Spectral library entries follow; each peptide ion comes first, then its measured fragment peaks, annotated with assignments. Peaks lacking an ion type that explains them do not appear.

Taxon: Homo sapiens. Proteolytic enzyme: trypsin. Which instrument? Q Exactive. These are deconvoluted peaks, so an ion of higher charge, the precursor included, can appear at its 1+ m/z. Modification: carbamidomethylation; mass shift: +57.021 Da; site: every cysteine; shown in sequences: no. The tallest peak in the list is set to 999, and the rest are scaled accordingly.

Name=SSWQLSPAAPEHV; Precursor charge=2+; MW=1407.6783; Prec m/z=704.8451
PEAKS
255.146  154 <y2>
461.214  477 <a4>
481.241  714 <y4>
489.209  201 <b4>
552.282  188 <y5>
720.368  941 <y7>
807.399  999 <y8>
920.482  731 <y9>
How sure: confident, 99%

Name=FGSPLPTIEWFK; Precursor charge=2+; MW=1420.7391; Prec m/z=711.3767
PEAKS
120.081  836 <immonium F>
129.102  152 <y1-18>
130.087  102 <y1-17>
145.060  84 <int. GS>
147.113  129 <y1>
183.149  450 <int. PL-28>
205.097  568 <b2>
211.144  181 <int. PL>
292.129  134 <b3>
294.179  114 <y2>
441.232  102 <int. PTIE>
460.744  183 <y7(2+)>
480.259  127 <y3>
609.309  96 <y4>
920.489  999 <y7>
1130.609  126 <y9>
How sure: confident, 99%